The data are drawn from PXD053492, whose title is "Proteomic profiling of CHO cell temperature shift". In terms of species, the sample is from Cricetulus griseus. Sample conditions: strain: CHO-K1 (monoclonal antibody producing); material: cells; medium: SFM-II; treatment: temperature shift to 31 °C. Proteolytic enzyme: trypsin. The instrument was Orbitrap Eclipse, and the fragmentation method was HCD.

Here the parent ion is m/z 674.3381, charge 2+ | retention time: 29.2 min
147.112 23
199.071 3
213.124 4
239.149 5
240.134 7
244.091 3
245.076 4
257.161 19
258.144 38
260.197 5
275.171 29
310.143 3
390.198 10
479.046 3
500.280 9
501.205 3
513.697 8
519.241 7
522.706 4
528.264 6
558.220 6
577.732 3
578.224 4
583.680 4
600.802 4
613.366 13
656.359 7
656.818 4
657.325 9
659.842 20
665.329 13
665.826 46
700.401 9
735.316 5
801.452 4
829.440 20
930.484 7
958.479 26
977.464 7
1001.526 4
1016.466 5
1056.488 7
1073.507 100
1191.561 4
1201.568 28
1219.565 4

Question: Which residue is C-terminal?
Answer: The residue is lysine (K).

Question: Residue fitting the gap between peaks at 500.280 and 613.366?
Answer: The gap amounts to 113.086; the matching residue is leucine or isoleucine (L/I) at residue mass 113.084.

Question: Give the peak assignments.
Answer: 1073.507 [b9] | 665.826 [prec-NH3(2+)] | 258.144 [y2-NH3] | 275.171 [y2] | 1201.568 [b10] | 958.479 [b8] | 147.112 [y1] | 829.440 [b7] | 257.161 [y2-H2O] | 613.366 [b5] | 665.329 [prec-H2O(2+)] | 390.198 [y3] | 500.280 [b4] | 700.401 [b6] | 1056.488 [b9-NH3] | 930.484 [a8] | 519.241 [y4] | 735.316 [y6] | 1191.561 [y10] | 245.076 [ED internal] | 244.091 [DQ internal]

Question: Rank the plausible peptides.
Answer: RITELSEEDQK (99%)

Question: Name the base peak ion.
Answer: m/z: 1073.507 | Ion: b9 | Description: the first 9 residues (RITELSEED), charge 1+